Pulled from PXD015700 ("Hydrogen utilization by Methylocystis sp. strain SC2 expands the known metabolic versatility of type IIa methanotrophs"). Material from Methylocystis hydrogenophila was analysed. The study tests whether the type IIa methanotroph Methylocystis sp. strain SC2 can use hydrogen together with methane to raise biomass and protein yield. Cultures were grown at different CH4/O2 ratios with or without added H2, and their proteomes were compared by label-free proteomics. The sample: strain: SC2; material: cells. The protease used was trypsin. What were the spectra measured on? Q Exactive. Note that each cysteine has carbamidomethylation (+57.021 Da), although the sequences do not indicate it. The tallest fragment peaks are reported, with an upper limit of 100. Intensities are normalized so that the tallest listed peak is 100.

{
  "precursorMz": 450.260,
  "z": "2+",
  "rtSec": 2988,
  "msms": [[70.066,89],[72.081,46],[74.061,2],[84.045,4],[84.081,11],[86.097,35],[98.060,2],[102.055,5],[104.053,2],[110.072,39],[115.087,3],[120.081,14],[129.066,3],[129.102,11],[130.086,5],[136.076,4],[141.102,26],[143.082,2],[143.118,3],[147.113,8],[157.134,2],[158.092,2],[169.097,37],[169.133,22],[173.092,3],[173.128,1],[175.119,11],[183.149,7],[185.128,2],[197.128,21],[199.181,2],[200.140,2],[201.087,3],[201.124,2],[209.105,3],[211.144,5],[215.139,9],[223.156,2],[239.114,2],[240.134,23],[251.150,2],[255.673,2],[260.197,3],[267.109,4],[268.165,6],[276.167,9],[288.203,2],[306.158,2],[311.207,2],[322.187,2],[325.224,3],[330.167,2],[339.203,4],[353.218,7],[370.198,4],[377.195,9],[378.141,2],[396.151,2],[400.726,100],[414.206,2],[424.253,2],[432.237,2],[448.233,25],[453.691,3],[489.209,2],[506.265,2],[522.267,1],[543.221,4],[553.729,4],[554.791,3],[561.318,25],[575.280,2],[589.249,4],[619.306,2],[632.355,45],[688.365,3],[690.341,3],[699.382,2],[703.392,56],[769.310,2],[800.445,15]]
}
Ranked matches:
1. VPAALAAMR (almost certain)
Modified residues: none; Molecular formula: C39H70N12O10S; Theoretical neutral mass: 898.5059 Da; Explained intensity: 73%; Protein: Probable potassium transport system protein Kup (kup, A0ABX6EJC7); Measured neutral mass: 898.505 Da
Annotated peaks: 70.066 imm P; 72.081 imm V; 86.097 imm L/I; 104.053 imm M; 115.087 internal AA-CO; 141.102 internal PA-CO; 143.082 internal AA; 157.134 internal AL-CO; 158.092 y1-NH3; 169.097 internal PA; 169.133 a2; 175.119 y1; 185.128 internal AL; 197.128 b2; 240.134 internal PAA; 268.165 b3; 306.158 y2; 311.207 a4; 339.203 b4; 353.218 internal PAAL; 377.195 y3; 400.726 y8²⁺; 424.253 internal PAALA; 448.233 y4; 561.318 y5; 632.355 y6; 703.392 y7; 800.445 y8